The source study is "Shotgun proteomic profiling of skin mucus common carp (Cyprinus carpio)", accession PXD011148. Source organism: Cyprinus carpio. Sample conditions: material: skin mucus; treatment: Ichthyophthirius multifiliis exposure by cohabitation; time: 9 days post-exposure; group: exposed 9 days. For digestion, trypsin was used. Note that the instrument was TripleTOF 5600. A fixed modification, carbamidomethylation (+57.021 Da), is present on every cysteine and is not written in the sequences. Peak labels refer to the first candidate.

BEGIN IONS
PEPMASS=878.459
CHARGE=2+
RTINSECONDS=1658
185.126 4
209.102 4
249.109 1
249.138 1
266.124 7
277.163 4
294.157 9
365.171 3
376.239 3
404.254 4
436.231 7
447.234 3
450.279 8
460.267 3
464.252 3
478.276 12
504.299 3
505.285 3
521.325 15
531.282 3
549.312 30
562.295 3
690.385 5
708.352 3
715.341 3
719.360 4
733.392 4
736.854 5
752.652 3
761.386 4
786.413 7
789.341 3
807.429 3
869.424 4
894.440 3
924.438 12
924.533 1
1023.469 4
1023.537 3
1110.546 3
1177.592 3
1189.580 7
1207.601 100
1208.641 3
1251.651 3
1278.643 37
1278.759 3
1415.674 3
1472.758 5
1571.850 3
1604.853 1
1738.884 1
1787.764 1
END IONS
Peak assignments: y6 at 562.295, y9 +AGA at 761.386, y10 +Y at 924.438, y11 +V at 1023.537, y12 +S at 1110.546, y13 +P at 1207.601, y14 +A at 1278.643, y15^2 +H at 708.352, y16^2 +G at 736.854, y17^2 +V at 786.413, b2 +IA at 185.126, b5 +VGH at 478.276, b6 +A at 549.312, b8 +PS at 733.392, b14 at 1251.651, y13-H2O at 1189.580, b5-H2O at 460.267, a5 at 450.279, int. HA at 209.102, int. GHA at 266.124, int. VGH at 294.157
First choice: IAVGHAPSVYAGAGGSSVR, confident
Mods: none
Elemental formula: C76H122N24O24
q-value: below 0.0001
Neutral mass: 1754.903 Da